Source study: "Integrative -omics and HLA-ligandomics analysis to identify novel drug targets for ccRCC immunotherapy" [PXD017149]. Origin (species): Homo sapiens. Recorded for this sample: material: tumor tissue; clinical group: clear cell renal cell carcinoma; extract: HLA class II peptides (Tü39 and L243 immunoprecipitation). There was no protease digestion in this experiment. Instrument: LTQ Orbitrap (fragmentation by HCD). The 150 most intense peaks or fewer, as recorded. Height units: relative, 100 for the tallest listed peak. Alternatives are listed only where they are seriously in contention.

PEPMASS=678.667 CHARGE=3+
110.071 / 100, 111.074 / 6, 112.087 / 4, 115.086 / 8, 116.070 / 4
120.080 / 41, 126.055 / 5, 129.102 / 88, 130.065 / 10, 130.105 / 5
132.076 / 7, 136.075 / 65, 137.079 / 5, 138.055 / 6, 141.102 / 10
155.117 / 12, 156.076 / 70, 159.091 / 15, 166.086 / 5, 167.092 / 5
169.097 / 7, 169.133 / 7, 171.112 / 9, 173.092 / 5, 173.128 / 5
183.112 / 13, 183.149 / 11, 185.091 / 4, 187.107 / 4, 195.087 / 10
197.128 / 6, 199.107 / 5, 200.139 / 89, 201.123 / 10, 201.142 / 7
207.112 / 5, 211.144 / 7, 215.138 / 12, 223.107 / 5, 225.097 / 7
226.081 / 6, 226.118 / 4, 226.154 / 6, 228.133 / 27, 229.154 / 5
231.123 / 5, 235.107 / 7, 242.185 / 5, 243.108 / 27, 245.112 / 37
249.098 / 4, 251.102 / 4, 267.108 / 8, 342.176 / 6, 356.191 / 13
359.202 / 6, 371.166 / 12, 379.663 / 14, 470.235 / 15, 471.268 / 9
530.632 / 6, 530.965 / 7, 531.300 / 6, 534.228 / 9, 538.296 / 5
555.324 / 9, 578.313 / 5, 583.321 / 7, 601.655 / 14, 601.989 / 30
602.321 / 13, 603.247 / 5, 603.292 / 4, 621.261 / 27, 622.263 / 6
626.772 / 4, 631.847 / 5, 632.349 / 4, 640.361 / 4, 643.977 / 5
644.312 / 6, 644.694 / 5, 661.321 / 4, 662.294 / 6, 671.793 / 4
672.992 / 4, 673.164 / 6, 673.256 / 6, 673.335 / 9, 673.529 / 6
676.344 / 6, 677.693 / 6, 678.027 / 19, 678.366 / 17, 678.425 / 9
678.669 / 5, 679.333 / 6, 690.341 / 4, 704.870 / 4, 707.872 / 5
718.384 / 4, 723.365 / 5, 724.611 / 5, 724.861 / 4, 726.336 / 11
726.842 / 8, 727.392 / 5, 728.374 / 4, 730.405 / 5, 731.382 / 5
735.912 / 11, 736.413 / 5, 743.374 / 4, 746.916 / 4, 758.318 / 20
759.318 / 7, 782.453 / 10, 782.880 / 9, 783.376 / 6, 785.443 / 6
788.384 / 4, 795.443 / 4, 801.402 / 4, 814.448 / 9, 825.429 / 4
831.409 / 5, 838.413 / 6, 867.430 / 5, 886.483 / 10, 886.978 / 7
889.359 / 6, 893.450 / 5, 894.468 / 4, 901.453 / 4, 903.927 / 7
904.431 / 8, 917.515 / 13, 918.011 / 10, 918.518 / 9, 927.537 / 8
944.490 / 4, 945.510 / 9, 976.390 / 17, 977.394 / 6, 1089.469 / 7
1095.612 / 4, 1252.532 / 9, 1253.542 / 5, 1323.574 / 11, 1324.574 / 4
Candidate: NINQIKAYISMHSYSQH
Confidence: very strong
Mods: none; Elemental formula: C89H136N26O27S; Theoretical neutral mass: 2032.9789 Da; Matched intensity: 50%; Bonds covered: 14 of 16; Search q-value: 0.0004; Taxon: Homo sapiens; Neutral mass: 2032.979 Da; Residues whose order the peaks leave open: N1-I2, S15-Q16
What each peak is:
m/z 110.07: Imm-H
m/z 200.14: a2
m/z 156.08: y1
m/z 136.08: Imm-Y
m/z 243.11: NQ internal
m/z 621.26: y5
m/z 228.13: b2
m/z 758.32: y6
m/z 976.39: y8
m/z 470.24: b4
m/z 379.66: y6++
m/z 917.52: a8
m/z 183.11: IS-H2O internal
m/z 356.19: INQ internal
m/z 371.17: y3
m/z 726.34: y12++
m/z 1323.57: y11
m/z 782.45: b7
m/z 201.12: IS internal
m/z 1252.53: y10
m/z 945.51: b8
m/z 782.88: y13++
m/z 918.52: a8 isotope
m/z 534.23: y4
m/z 555.32: a5
m/z 904.43: y15++ isotope
m/z 267.11: y2-NH3
m/z 726.84: y12++ isotope
m/z 759.32: y6 isotope
m/z 583.32: b5
m/z 903.93: y15++
m/z 1089.47: y9
m/z 235.11: AY internal
m/z 201.14: a2 isotope
m/z 225.10: HS internal
m/z 342.18: b3
m/z 662.29: y11++
m/z 977.39: y8 isotope
m/z 111.07: Imm-H isotope
m/z 889.36: y7
m/z 622.26: y5 isotope
m/z 783.38: y13++ isotope
m/z 242.19: IK internal
m/z 678.67: parent+++
m/z 223.11: SY-CO internal
m/z 603.25: y5-H2O
m/z 137.08: Imm-Y isotope
m/z 1253.54: y10 isotope
m/z 173.13: IS-CO internal
m/z 207.11: AY-CO internal
m/z 1324.57: y11 isotope
m/z 626.77: y10++
m/z 672.99: parent-NH3+++
m/z 251.10: SY internal